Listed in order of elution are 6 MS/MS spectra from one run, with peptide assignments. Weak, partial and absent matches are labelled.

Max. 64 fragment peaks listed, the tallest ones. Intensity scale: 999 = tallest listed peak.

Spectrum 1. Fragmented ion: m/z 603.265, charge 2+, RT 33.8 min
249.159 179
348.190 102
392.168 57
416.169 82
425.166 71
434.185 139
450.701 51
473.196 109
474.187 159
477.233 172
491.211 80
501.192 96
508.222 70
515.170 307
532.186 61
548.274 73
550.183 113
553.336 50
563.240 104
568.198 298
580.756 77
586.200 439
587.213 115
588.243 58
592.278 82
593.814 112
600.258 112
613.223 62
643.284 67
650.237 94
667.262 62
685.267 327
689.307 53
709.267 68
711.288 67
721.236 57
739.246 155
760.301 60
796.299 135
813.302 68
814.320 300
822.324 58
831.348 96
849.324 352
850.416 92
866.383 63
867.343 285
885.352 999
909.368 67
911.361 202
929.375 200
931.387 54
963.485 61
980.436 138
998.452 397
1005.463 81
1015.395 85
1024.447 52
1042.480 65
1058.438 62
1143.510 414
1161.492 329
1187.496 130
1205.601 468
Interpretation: YLAEVATGDDK plus an aluminium ion in place of three protons (+23.958 Da), site not determined
Conf.: 40%
Measured neutral mass: 1204.515 Da
Fragment matches: 249.159 (a_2+) | 348.190 (b_3+) | 434.185 (y_4+) | 473.196 (a_4+) | 501.192 (b_4+) | 600.258 (b_5+) | 911.361 (y_9-H2O+) | 929.375 (y_9+) | 1024.447 (y_10-H2O+)

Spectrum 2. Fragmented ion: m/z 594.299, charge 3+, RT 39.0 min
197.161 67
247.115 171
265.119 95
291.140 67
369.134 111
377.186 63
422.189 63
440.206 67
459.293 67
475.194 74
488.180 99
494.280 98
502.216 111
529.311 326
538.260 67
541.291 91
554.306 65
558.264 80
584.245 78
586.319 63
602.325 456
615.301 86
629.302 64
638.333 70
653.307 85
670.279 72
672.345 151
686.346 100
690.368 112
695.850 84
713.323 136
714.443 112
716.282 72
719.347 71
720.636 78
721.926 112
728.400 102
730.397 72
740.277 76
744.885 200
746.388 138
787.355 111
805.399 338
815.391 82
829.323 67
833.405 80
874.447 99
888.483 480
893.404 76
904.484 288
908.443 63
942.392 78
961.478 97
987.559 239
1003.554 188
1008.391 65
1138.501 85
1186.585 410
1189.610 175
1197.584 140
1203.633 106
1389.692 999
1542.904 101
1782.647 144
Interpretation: EYVN(deam)ASEVSSGKPVSAR
Conf.: 30%
Also possible: EYVNASEVSSGKPVSAR with an M+1 precursor, 25%
The 1 Da shift has two readings: isotope or deamidation.
Measured neutral mass: 1779.875 Da
Fragment matches (best match): 265.119 (a_2+) | 494.280 (y_10++) | 529.311 (y_5+) | 602.325 (y_12++) | 686.346 (y_14-H2O++) | 744.885 (y_15++) | 888.483 (y_9+) | 893.404 (b_8+) | 987.559 (y_10+) | 1186.585 (y_12-NH3+) | 1203.633 (y_12+) | 1389.692 (y_14+)

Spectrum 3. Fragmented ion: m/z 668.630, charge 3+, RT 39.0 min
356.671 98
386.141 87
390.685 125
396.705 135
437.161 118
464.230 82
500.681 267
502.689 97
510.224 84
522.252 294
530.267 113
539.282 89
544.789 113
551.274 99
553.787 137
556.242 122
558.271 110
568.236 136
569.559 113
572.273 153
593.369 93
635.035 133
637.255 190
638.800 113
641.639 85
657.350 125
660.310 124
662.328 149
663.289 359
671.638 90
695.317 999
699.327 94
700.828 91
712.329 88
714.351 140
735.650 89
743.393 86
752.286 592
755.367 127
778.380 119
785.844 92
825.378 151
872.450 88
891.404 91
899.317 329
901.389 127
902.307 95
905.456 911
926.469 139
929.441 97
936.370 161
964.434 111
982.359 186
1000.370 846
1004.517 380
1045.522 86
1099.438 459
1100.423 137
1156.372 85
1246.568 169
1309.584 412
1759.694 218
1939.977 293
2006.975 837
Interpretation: KAM(ox)GYQPLVTM(diox)DDAMER
Conf.: 25%
Also possible: KAM(ox)GYQPLVTMDDAM(diox)ER, 10%
The site of the modification is ambiguous.
Measured neutral mass: 2002.868 Da
Fragment matches (best match): 500.681 (y_8++) | 695.317 (b_6+) | 899.317 (y_7+) | 905.456 (b_8+) | 982.359 (y_8-H2O+) | 1000.370 (y_8+) | 1004.517 (b_9+) | 1099.438 (y_9+) | 1309.584 (y_11+)

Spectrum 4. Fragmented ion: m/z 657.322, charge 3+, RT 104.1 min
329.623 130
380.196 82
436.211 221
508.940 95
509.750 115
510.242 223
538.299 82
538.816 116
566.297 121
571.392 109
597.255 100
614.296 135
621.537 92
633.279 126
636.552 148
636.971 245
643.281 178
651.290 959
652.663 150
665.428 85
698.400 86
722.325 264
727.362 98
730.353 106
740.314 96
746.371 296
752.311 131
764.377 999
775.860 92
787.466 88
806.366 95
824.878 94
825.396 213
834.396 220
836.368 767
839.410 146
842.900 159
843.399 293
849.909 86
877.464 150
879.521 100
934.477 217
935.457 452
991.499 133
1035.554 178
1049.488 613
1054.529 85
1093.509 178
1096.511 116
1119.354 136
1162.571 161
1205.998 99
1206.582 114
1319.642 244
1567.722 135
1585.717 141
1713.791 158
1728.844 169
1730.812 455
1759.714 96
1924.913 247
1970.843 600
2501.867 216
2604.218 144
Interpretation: LQVELDNVTGLLSQSDSK, carrying an aluminium ion in place of three protons (+23.958 Da) at an undetermined site
Conf.: 90%
Measured neutral mass: 1968.944 Da
Fragment matches: 436.211 (y_4+) | 509.750 (y_10-NH3++) | 633.279 (y_6-H2O+) | 651.290 (y_6+) | 722.325 (b_6+) | 730.353 (y_14-NH3++) | 746.371 (y_7-H2O+) | 764.377 (y_7+) | 806.366 (y_15-H2O++) | 836.368 (b_7+) | 877.464 (y_8+) | 934.477 (y_9+) | 935.457 (b_8+) | 1093.509 (b_10+) | 1206.582 (b_11+) | 1728.844 (y_16+)

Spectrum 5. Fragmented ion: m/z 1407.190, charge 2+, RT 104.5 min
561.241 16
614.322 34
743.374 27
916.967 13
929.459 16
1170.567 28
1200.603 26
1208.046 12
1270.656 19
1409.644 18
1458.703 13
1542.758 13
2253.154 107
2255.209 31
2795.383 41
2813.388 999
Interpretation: DQAVFPQN(deam)GLVVSSVDVQSVEPVDQR
Conf.: 75%
Also possible: DQAVFPQ(deam)NGLVVSSVDVQSVEPVDQR, 5%
The site of the modification is ambiguous.
Measured neutral mass: 2812.365 Da
Fragment matches (best match): 614.322 (y_5+) | 743.374 (y_6+) | 929.459 (y_8+) | 1170.567 (b_11+) | 1200.603 (y_22++) | 1542.758 (b_15+) | 2253.154 (y_21+) | 2813.388 (precursor+)

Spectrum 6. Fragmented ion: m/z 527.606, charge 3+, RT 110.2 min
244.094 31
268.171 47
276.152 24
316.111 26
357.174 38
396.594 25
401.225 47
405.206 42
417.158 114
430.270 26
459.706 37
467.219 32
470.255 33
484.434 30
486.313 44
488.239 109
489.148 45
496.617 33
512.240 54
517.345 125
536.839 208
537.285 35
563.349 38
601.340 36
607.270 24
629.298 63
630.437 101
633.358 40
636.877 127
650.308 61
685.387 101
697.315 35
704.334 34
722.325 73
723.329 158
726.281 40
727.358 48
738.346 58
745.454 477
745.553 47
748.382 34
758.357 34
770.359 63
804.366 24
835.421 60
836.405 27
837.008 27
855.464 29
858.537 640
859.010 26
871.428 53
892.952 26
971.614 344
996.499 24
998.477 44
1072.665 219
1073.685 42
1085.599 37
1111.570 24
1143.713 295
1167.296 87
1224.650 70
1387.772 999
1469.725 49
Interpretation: LDQLIYIPLPDEK with an aluminium ion in place of three protons (+23.958 Da) (unlocalised)
Conf.: 40%
Measured neutral mass: 1579.796 Da
Fragment matches: 276.152 (y_2+) | 357.174 (b_3+) | 470.255 (b_4+) | 607.270 (y_5-H2O+) | 722.325 (y_6+) | 835.421 (y_7+) | 998.477 (y_8+) | 1111.570 (y_9+) | 1224.650 (y_10+)

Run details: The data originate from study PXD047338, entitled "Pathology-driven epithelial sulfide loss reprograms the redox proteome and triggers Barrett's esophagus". The sample was obtained from Homo sapiens. Sample conditions: material: esophageal biopsy. Digested with trypsin. The mass spectrometer was timsTOF Pro 2.